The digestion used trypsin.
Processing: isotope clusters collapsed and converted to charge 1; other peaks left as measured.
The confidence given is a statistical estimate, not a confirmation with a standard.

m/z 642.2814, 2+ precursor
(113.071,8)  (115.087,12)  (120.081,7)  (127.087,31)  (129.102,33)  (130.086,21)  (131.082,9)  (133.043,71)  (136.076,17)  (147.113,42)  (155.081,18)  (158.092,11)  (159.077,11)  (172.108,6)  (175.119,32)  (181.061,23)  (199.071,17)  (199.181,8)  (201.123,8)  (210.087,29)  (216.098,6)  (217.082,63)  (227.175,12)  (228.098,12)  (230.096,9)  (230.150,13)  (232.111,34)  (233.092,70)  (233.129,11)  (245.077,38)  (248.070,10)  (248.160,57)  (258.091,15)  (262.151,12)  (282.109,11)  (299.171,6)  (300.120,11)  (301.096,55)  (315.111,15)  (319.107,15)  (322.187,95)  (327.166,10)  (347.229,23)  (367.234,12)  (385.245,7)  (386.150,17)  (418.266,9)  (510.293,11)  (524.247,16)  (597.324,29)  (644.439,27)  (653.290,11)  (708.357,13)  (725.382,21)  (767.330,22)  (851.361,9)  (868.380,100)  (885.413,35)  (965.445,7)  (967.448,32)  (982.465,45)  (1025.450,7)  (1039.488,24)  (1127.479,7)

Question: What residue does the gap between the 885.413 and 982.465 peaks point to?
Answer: The separation is 97.052, consistent with proline (P) at residue mass 97.053.

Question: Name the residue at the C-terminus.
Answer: Lysine, symbol K.

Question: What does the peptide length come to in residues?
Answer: Its length is 11 residues.

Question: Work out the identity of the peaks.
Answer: 147.113 is y1 +K, 248.160 is y2 +T, 347.229 is y3 +V, 510.293 is y4 +Y, 597.324 is y5 +S, 725.382 is y6 +Q, 885.413 is y7 +C[+57.0215], 982.465 is y8 +P, 1039.488 is y9 +G, 245.077 is b2 +DE, 129.102 is y1-H2O, 130.086 is y1-NH3, 230.150 is y2-H2O, 708.357 is y6-NH3, 868.380 is y7-NH3, 965.445 is y8-NH3, 217.082 is a2, 315.111 is int(GPC[+57.0215]), 386.150 is int(PC[+57.0215]Q), 133.043 is Imm-C(cam), 136.076 is Imm-Y

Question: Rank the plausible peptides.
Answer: DEGPC[+57.0215]QSYVTK
Conf.: very strong, 99%

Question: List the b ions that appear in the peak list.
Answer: b2.

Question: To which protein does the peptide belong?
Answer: Hemolin (LOC118275461, A0A9R0EXC1, Spodoptera frugiperda), residues 2368 to 2378; number of other genes with the same peptide: 1.